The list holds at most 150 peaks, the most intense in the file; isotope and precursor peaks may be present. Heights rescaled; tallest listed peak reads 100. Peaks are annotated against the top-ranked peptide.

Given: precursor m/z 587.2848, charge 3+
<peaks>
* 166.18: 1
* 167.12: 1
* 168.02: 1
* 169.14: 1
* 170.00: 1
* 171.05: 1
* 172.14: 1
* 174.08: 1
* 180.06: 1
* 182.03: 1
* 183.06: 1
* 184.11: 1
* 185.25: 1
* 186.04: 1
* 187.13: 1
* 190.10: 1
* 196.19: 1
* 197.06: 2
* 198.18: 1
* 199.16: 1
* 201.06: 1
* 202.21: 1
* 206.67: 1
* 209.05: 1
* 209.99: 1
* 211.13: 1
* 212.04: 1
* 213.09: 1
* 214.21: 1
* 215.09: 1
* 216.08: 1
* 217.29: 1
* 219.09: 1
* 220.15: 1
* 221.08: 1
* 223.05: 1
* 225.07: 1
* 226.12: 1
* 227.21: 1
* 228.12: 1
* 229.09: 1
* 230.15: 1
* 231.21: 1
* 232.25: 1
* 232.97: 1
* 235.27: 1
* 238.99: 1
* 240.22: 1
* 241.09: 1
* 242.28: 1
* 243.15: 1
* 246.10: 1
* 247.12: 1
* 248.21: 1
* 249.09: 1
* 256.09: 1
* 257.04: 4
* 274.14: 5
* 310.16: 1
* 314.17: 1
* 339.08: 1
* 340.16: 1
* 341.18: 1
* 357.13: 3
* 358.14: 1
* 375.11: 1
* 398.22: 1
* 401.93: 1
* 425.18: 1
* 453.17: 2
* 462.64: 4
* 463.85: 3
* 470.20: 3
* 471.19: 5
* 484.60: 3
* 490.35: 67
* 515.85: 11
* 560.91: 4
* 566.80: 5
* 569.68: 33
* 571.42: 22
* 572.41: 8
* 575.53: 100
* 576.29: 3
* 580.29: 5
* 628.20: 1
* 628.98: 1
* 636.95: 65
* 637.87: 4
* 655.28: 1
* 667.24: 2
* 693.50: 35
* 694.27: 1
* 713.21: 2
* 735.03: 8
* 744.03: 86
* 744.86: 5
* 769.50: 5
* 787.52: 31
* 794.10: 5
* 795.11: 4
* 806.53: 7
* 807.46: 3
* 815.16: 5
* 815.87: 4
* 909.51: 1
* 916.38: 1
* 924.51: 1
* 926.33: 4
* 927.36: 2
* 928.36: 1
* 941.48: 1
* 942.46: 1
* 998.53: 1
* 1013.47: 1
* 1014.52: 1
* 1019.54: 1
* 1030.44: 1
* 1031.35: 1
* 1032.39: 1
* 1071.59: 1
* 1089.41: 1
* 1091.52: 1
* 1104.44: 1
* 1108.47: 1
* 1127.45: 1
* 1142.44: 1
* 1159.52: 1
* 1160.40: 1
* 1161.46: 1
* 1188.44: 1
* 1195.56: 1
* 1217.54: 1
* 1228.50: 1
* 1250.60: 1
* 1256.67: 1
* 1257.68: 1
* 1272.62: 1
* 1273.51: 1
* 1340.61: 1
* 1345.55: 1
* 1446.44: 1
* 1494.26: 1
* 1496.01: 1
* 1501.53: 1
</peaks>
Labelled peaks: 515.85: y8^2+, 580.29: y9^2+ +E, 636.95: y10^2+ +I, 693.50: y11^2+ +I, 462.64: y11^3+, 744.03: y12^2+ +T, 787.52: y13^2+ +S, 274.14: b2 +WS, 571.42: y9-H2O^2+, 735.03: y12-H2O^2+, 490.35: y12-H2O^3+, 357.13: b3-H2O, 470.20: b4-H2O
Best hit: WSTIIENNFQEGH(+57.02)K (50%); WSTIIENNFQE(+57.02)GHK (15%)
Neutral mass: 1758.833 Da

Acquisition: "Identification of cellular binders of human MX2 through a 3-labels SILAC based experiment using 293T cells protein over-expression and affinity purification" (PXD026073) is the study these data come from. Organism(s): Homo sapiens. Conditions of this sample: strain: 293T; material: cell lysate; extract: streptavidin affinity purification. Cleavage enzyme: trypsin. Acquired on LTQ Orbitrap Velos. Fragment tolerance: 0.5 m/z.